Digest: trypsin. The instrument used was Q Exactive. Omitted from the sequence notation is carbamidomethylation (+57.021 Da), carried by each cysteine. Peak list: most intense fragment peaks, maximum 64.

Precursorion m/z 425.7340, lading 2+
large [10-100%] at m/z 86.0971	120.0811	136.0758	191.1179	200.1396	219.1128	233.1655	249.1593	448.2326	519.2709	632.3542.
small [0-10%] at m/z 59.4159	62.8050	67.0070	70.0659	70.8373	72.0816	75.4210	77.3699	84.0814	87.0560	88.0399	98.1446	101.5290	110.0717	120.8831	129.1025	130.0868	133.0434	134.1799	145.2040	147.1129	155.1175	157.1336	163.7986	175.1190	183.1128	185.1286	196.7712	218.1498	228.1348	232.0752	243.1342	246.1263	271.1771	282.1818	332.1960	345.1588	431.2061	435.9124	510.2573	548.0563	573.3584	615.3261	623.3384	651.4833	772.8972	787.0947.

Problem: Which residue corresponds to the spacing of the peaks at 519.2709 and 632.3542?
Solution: Gap: 113.0833 | Match: leucine or isoleucine (L/I) | Residue mass: 113.0841

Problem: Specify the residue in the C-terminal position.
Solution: R (arginine).

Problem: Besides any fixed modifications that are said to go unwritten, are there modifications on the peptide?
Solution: No, none to report.

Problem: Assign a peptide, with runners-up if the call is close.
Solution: AFLACLR
How sure: 85%

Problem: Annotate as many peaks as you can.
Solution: 86.0971 (Imm-L/I) | 120.0811 (Imm-F) | 133.0434 (Imm-C(cam)) | 157.1336 (internal LA-CO) | 175.1190 (y1) | 185.1286 (internal LA) | 191.1179 (a2) | 219.1128 (b2) | 232.0752 (internal AC) | 271.1771 (y2-NH3) | 332.1960 (b3) | 345.1588 (internal LAC) | 431.2061 (y3-NH3) | 448.2326 (y3) | 519.2709 (y4) | 615.3261 (y5-NH3) | 632.3542 (y5)

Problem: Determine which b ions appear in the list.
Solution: b2 and b3.

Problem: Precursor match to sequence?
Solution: By calculation the m/z is 425.7338, which means an error of +0.4 ppm.

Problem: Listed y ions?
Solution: y1, y3, y4 and y5.